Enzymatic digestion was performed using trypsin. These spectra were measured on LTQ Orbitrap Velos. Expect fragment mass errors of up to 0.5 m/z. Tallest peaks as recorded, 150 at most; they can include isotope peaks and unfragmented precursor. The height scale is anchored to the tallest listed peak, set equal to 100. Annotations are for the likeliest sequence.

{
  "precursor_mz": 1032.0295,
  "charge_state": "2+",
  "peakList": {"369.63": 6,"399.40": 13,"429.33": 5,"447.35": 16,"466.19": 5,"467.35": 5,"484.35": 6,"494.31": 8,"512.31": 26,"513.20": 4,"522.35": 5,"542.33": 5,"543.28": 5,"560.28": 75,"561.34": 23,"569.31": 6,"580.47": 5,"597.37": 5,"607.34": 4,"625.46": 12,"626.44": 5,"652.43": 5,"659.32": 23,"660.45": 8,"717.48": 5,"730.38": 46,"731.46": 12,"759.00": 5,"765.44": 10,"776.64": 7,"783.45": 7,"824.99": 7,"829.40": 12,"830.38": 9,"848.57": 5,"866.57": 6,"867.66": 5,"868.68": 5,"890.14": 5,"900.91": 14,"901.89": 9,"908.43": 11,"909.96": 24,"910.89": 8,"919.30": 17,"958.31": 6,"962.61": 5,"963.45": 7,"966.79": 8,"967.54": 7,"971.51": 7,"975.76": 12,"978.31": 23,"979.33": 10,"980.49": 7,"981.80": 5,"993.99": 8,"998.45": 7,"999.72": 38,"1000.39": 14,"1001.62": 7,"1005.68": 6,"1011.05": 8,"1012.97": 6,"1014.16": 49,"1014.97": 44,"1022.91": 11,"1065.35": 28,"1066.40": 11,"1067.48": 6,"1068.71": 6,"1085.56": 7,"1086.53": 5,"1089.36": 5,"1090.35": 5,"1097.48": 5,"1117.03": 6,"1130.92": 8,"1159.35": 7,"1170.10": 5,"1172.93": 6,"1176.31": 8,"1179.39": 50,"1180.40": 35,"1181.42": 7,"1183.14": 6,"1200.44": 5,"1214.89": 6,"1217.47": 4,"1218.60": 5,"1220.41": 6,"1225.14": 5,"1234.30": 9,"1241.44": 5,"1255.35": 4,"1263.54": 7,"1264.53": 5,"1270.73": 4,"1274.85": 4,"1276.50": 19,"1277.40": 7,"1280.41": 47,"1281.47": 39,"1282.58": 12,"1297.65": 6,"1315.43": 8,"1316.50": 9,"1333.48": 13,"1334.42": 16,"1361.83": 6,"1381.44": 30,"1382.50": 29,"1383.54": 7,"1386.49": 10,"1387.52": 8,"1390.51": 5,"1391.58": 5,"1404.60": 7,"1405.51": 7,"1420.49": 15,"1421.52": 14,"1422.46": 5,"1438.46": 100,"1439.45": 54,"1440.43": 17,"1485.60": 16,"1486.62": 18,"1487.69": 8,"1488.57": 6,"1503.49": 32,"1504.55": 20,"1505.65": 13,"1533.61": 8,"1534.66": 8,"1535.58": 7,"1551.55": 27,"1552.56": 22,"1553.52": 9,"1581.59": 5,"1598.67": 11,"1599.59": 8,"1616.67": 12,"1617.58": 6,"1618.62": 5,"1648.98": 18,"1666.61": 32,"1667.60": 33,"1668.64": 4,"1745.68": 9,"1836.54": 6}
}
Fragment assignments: 560.28 -> y5+, 659.32 -> y6+ +V, 730.38 -> y7+ +A, 829.40 -> y8+ +V, 978.31 -> y9+ +C(mmts), 1065.35 -> y10+ +S, 1179.39 -> y11+ +N, 1280.41 -> y12+ +T, 1381.44 -> y13+ +T, 1438.46 -> y14+ +G, 1551.55 -> y15+ +L, 1666.61 -> y16+ +D, 512.31 -> b5+, 625.46 -> b6+ +L, 783.45 -> b8+ +GT, 998.45 -> b10+ +TN, 1085.56 -> b11+ +S, 1234.30 -> b12+ +C(mmts), 1333.48 -> b13+ +V, 1404.60 -> b14+ +A, 1503.49 -> b15+ +V, 1616.67 -> b16+ +L, 1745.68 -> b17+ +E, 1420.49 -> y14-H2O+, 1533.61 -> y15-H2O+, 607.34 -> b6-H2O+, 765.44 -> b8-H2O+, 1217.47 -> b12-NH3+, 1315.43 -> b13-H2O+, 1316.50 -> b13-NH3+, 1386.49 -> b14-H2O+, 1485.60 -> b15-H2O+, 1486.62 -> b15-NH3+, 1598.67 -> b16-H2O+, 597.37 -> a6+, 1022.91 -> precursor-H2O++, 513.20 -> b5+ isotope, 561.34 -> y5+ isotope, 626.44 -> b6+ isotope, 660.45 -> y6+ isotope, 731.46 -> y7+ isotope, 979.33 -> y9+ isotope, 1066.40 -> y10+ isotope, 1086.53 -> b11+ isotope, 1180.40 -> y11+ isotope, 1281.47 -> y12+ isotope, 1382.50 -> y13+ isotope, 1405.51 -> b14+ isotope, 1421.52 -> y14-H2O+ isotope, 1439.45 -> y14+ isotope, 1487.69 -> b15-NH3+ isotope, 1504.55 -> b15+ isotope, 1552.56 -> y15+ isotope, 1617.58 -> b16+ isotope, 1667.60 -> y16+ isotope
Top candidate: IIGIDLGTTNSC(mmts)VAVLENGK
Conf.: 0.99
Modified residues: methylthio (MMTS) blocking on C12
Molecular formula: C87H151N23O30S2
Calculated monoisotopic mass: 2062.0439 Da
Precursor mass error: +0.3 ppm
Intensity explained: 58%
Cleavages seen: 14 of 19
Measured neutral mass: 2062.044 Da
Residues whose order the peaks leave open: I1-I4, N18-K20